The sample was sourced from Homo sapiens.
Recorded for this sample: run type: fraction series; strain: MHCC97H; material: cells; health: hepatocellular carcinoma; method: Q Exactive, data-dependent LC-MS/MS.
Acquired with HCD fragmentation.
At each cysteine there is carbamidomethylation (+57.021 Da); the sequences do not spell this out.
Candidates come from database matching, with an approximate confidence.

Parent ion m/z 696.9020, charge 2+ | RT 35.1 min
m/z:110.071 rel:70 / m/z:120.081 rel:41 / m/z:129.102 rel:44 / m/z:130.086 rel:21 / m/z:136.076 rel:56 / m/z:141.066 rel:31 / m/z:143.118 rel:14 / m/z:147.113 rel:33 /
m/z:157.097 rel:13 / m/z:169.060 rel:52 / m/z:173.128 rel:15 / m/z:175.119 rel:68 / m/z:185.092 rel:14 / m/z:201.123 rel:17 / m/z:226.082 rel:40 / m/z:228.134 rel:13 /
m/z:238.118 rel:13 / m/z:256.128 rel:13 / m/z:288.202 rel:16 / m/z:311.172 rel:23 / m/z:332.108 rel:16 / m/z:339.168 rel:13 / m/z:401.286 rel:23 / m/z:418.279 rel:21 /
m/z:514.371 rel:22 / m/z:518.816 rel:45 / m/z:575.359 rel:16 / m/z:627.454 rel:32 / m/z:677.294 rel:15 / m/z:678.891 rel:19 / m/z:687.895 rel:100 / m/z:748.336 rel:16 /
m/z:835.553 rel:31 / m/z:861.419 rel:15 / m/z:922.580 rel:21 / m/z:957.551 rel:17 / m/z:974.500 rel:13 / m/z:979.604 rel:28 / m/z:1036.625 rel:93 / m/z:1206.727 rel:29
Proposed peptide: [Acetyl]-SGGLGGSHALLLLR, 0.99
Modifications: acetylation on the N-terminus
Formula: C61H105N19O18
Precursor mass error: +0.7 ppm
Intensity explained: 66%
Backbone bonds with an ion: 11 of 13
Organism: Homo sapiens
Order not shown by the fragments: S1-G2, H8-A9
Explained peaks: 110.071 = imm(H), 169.060 = b2-H2O, 175.119 = y1, 226.082 = b3-H2O, 228.134 = internal GGL, 288.202 = y2, 339.168 = b4-H2O, 401.286 = y3, 418.279 = y7(2+), 514.371 = y4, 518.816 = y10(2+), 575.359 = y11(2+), 627.454 = y5, 677.294 = b8-H2O, 687.895 = precursor-H2O(2+), 748.336 = b9-H2O, 835.553 = y7, 861.419 = b10-H2O, 922.580 = y8, 974.500 = b11-H2O, 979.604 = y9, 1036.625 = y10, 1206.727 = y12